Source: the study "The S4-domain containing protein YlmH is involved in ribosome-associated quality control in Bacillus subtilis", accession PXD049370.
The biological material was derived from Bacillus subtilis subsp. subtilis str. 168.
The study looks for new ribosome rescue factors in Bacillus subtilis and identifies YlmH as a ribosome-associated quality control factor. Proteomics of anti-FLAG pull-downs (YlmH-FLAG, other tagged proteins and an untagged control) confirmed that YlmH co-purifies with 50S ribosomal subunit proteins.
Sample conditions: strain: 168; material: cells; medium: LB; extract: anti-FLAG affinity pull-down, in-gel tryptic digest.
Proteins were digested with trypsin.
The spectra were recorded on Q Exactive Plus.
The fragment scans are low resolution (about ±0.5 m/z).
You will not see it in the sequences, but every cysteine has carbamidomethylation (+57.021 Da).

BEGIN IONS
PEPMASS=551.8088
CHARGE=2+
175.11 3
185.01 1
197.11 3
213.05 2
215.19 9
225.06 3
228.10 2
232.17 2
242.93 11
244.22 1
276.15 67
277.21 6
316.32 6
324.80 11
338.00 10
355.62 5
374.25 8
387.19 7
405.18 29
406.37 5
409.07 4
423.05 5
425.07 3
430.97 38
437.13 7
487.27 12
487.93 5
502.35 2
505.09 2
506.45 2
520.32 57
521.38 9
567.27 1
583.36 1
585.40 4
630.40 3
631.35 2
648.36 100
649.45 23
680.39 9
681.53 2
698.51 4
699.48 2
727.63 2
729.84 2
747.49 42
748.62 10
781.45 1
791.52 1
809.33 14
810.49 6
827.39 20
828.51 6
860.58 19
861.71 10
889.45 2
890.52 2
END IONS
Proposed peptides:
- EILVKDETR (confident, 99%)
PTMs: none | Formula: C47H83N13O17 | Theoretical neutral mass: 1101.6030 Da | Mass error: +0.1 ppm | Share of listed intensity explained: 87% | Backbone bonds with an ion: 8 of 8 | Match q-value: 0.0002 | Protein: 23S rRNA (guanosine(2553)-2'-O)-methyltransferase RlmP (rlmP, P94538) | Species: Bacillus subtilis | Residues the ladder does not order: none
Peak labels: 175.11 -> y_1 | 276.15 -> y_2 | 405.18 -> y_3 | 520.32 -> y_4 | 648.36 -> y_5 | 324.80 -> y_5++ | 747.49 -> y_6 | 374.25 -> y_6++ | 860.58 -> y_7 | 430.97 -> y_7++ | 487.27 -> y_8++ | 242.93 -> b_2 | 583.36 -> b_5 | 698.51 -> b_6 | 827.39 -> b_7 | 387.19 -> y_3-H2O | 502.35 -> y_4-H2O | 630.40 -> y_5-H2O | 225.06 -> b_2-H2O | 437.13 -> b_4-H2O | 680.39 -> b_6-H2O | 809.33 -> b_7-H2O | 215.19 -> a_2 | 406.37 -> y_3 M+1 | 521.38 -> y_4 M+1 | 649.45 -> y_5 M+1 | 699.48 -> b_6 M+1 | 748.62 -> y_6 M+1 | 828.51 -> b_7 M+1 | 861.71 -> y_7 M+1